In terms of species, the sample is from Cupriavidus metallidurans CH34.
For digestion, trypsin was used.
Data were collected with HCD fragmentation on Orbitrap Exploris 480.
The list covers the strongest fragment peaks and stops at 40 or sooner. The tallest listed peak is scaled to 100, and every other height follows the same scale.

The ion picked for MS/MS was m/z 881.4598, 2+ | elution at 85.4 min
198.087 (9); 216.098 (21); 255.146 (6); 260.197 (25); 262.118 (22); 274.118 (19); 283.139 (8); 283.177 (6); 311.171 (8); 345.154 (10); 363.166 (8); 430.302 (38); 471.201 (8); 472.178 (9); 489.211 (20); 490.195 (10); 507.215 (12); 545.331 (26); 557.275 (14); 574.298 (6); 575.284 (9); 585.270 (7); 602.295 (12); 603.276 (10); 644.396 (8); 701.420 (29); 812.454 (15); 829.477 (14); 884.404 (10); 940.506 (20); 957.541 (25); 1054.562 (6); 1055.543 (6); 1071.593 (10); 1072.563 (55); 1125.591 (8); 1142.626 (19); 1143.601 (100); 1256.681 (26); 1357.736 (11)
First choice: GSFNTIANQQGVDGIIK
Match probability: 99%
Other contenders: none found
PTMs: none; Precursor error: -0.4 ppm; Explained intensity: 58%; Cleavages seen: 10 of 16; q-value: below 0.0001; Organism: Cupriavidus metallidurans; Observed mass: 1760.905 Da; Order not fixed by the main ion series: G1-T5, G14-I15, I16-K17
Annotated peaks:
m/z 430.302: y4
m/z 701.420: y7
m/z 545.331: y5
m/z 957.541: y9
m/z 260.197: y2
m/z 262.118: internal-FN
m/z 216.098: internal-NT
m/z 489.211: b5-H2O
m/z 940.506: y9-NH3
m/z 274.118: b3-H2O
m/z 1142.626: y11
m/z 812.454: y8-NH3
m/z 829.477: y8
m/z 602.295: b6-H2O
m/z 507.215: b5
m/z 1071.593: y10
m/z 603.276: b6-NH3
m/z 490.195: b5-NH3
m/z 345.154: internal-FNT-H2O
m/z 198.087: internal-NT-H2O
m/z 363.166: internal-FNT
m/z 1125.591: y11-NH3
m/z 644.396: y6
m/z 1054.562: y10-NH3